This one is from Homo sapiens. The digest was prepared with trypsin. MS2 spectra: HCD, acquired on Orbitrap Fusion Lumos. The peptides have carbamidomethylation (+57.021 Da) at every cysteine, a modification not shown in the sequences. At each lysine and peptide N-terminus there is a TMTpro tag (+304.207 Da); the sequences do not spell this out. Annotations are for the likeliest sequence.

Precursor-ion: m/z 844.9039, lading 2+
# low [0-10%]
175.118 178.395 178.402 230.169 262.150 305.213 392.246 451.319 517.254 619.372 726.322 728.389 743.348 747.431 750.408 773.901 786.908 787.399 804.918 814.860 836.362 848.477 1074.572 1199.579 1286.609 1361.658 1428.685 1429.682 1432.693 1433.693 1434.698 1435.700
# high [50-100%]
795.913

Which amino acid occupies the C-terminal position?
Arginine (R)

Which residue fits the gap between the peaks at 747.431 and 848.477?
The residue mass of threonine (T) is 101.048, which matches the gap of 101.046.

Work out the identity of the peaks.
* 175.118 = y1 +R
* 392.246 = b1 +S
* 619.372 = b4 +GGL
* 747.431 = b5 +Q
* 848.477 = b6 +T
* 1074.572 = b8 +PE
* 517.254 = y4-98
* 743.348 = y6-98
* 1199.579 = y11-98
* 795.913 = precursor-98^2
* 305.213 = tag ion

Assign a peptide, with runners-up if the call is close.
- SGGLQTPECLS[Phospho]R | 0.99

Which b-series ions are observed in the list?
b1, b4, b5, b6 and b8.

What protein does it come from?
Forkhead box protein K1 (FOXK1, P85037), residues 431 to 442.